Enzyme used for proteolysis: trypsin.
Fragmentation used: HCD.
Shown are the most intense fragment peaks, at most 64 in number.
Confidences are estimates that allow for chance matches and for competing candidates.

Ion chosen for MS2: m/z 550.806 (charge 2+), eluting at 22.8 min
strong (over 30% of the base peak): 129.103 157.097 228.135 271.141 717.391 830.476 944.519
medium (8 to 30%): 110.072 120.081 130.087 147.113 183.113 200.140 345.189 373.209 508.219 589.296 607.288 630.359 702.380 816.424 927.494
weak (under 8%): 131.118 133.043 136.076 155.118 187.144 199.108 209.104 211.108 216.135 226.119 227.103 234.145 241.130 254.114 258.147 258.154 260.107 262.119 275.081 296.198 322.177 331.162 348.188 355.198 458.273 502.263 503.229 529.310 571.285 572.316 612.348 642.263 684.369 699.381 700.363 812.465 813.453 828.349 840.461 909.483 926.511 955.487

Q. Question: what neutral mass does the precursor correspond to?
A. The calculation (m/z − 1.00728) × 2 returns 1099.597 Da.

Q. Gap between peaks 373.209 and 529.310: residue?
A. The spacing of 156.101 matches arginine (R), whose residue mass is 156.101.

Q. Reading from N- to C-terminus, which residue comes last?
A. Lysine, K.

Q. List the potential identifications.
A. [Carbamyl]-LNLSTRPEK [confident]

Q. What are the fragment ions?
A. a1 129.103; y6 717.391; internal NL 228.135; b1 157.097; y7 830.476; y8 944.519; b2 271.141; y5 630.359; internal NL-CO 200.140; y3 373.209; y8-NH3 927.494; internal STR 345.189; y1 147.113; y1-NH3 130.087; b2-NH3 254.114; y4 529.310; y6-NH3 700.363; y6-H2O 699.381; internal PE 227.103; internal LSTR 458.273; internal PE-CO 199.108; y8-H2O 926.511; y3-H2O 355.198; y5-H2O 612.348; y7-H2O 812.465; y7-NH3 813.453; internal TR 258.154; y2-H2O 258.147

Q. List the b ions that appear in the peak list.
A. b1 and b2.

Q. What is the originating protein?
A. Threonine--tRNA ligase 1, cytoplasmic (TARS1, P26639), residues 496 to 504.